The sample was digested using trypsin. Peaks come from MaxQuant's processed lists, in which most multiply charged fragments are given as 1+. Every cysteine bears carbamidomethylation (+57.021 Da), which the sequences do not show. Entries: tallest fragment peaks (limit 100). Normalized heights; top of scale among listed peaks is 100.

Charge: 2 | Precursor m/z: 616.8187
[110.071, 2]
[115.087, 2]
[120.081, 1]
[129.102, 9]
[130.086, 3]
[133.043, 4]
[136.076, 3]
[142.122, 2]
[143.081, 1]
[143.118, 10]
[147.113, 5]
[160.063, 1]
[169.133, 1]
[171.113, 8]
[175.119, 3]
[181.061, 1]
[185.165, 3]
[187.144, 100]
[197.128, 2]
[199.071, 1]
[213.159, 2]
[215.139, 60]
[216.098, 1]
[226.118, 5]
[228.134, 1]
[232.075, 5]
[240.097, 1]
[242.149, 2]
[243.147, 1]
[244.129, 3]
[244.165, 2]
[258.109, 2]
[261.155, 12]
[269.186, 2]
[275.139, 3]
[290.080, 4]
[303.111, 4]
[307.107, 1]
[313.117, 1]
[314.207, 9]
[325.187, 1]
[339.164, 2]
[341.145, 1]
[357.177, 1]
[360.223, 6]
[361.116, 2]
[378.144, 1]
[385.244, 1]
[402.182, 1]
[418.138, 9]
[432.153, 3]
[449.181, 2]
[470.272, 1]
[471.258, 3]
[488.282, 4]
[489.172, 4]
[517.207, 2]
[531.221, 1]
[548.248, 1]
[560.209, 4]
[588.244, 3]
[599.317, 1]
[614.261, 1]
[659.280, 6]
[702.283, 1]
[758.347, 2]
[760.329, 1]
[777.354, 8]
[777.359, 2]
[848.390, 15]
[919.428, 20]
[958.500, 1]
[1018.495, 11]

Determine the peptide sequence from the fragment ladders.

The precursor has m/z 616.8187 and charge 2+, which gives a neutral mass of 1231.623 Da.

The y series is read from the C-terminus and starts from water plus a proton (19.018):
y1 147.113: +128.095 = K
y2 261.155: +114.042 = N
y3 360.223: +99.068 = V
y4 488.282: +128.059 = Q
y6 777.354: +289.072 = maybe C(+57.02) + E; order not shown
y7 848.390: +71.036 = A
y8 919.428: +71.038 = A
y9 1018.495: +99.067 = V
Subtracting the last y ion from MH+: 214.14 = maybe L/I + T; order not shown

Start at 1.007 (a proton) and follow the b series from the N-terminus:
b2 215.139: +214.132 = maybe L/I + T; order not shown
b3 314.207: +99.068 = V
b4 385.244: +71.037 = A

Putting the steps together: <gap 214.132>VAA<gap 289.072>QVNK. This is not a full sequence.

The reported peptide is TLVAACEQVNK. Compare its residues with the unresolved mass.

- TL: calculated 214.132, observed 214.132
- C(cam)E: calculated 289.073, observed 289.072
The whole peptide comes to 1231.623 Da, against 1231.623 measured.

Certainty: very strong, 99%
Ion assignments:
147.113 → y1
261.155 → y2
360.223 → y3
488.282 → y4
777.354 → y6
848.390 → y7
919.428 → y8
1018.495 → y9
215.139 → b2
314.207 → b3
385.244 → b4
129.102 → y1-H2O
130.086 → y1-NH3
243.147 → y2-H2O
244.129 → y2-NH3
470.272 → y4-H2O
471.258 → y4-NH3
599.317 → y5-H2O
760.329 → y6-NH3
197.128 → b2-H2O
187.144 → a2
115.087 → internal AA-CO
143.081 → internal AA
143.118 → internal VA-CO
171.113 → internal VA
185.165 → internal LV-CO
213.159 → internal LV
228.134 → internal QV
232.075 → internal AC
240.097 → internal EQ-H2O
242.149 → internal VAA
258.109 → internal EQ
290.080 → internal CE
303.111 → internal AAC
339.164 → internal EQV-H2O
357.177 → internal EQV
361.116 → internal ACE
402.182 → internal VAAC
418.138 → internal CEQ
432.153 → internal AACE
489.172 → internal ACEQ
517.207 → internal CEQV
133.043 → imm C(cam)